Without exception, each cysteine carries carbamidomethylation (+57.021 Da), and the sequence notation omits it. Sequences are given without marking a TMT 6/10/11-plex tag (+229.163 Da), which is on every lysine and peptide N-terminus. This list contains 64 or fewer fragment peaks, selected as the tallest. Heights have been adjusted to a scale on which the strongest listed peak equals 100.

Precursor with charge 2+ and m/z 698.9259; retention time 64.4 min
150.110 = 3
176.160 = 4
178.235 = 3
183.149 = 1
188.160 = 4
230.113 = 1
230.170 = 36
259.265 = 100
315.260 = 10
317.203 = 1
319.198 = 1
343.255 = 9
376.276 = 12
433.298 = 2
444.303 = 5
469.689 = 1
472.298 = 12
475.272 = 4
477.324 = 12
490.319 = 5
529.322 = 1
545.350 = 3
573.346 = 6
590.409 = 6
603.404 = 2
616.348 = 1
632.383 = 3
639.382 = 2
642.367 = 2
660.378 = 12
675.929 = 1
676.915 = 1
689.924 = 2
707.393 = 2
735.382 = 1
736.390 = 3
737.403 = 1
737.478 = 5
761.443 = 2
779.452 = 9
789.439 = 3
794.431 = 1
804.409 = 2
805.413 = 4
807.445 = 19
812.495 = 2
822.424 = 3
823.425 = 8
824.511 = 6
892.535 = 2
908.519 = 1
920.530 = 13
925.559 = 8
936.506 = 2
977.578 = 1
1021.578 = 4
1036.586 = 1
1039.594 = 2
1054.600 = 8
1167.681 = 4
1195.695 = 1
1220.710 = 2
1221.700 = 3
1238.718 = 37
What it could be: {"LETSFITK": "99%"}
Modified residues: only the fixed ones
Molecular formula: C59[13C]8H111N11[15N]2O18
Calculated mass: 1395.8379 Da
Error: -0.5 ppm
Labelled peaks:
230.170  whole tag
315.260  a(1)
343.255  b(1)
376.276  y(1)
444.303  a(2)
472.298  b(2)
477.324  y(2)
545.350  a(3)
573.346  b(3)
590.409  y(3)
632.383  a(4)
642.367  b(4)-H2O
660.378  b(4)
689.924  p-H2O++
737.478  y(4)
779.452  a(5)
789.439  b(5)-H2O
807.445  b(5)
824.511  y(5)
892.535  a(6)
920.530  b(6)
925.559  y(6)
1021.578  b(7)
1036.586  y(7)-H2O
1054.600  y(7)

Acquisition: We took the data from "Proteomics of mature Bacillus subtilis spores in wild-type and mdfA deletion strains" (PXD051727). Source species: Bacillus subtilis PY79. Sample details: strain: PY79; material: mature spores; extract: high pH reversed-phase peptide fraction; fraction: 6. Protease used: trypsin. Acquisition instrument: Orbitrap Fusion.